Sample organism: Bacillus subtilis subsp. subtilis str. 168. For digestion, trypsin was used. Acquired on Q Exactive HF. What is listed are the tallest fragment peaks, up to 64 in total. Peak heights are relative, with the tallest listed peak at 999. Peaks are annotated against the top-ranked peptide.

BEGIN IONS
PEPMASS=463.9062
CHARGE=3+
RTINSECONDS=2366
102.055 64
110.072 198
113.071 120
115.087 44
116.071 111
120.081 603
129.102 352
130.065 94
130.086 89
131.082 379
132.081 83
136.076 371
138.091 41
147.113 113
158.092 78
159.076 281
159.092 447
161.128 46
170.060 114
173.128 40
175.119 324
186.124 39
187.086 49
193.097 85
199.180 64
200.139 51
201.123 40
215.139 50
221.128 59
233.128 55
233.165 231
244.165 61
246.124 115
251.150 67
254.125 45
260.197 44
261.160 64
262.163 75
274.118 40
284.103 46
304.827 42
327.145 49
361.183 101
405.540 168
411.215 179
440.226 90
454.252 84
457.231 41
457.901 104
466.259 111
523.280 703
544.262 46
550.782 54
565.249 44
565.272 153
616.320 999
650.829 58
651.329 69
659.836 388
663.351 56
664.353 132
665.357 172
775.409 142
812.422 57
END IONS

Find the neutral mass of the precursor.
1388.697 Da, the result of (m/z minus 1.00728) times 3.

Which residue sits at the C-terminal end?
It is arginine (R).

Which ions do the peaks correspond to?
616.32 [y10 2+], 523.28 [y9 2+], 120.08 [imm F], 159.09 [imm W], 659.84 [y11 2+], 131.08 [a2], 175.12 [y1], 159.08 [b2], 411.22 [y10 3+], 565.27 [y5], 775.41 [y7], 246.12 [int. SW-CO], 466.26 [y8 2+], 457.90 [precursor-H2O 3+], 361.18 [y3], 440.23 [y11 3+], 158.09 [y1-NH3], 651.33 [y11-NH3 2+], 102.06 [imm E], 650.83 [y11-H2O 2+], 327.15 [b3-H2O], 544.26 [int. SWNR], 457.23 [int. WNR], 274.12 [int. SW]

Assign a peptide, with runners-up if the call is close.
{"ASWNRPLGFGER": "99%"}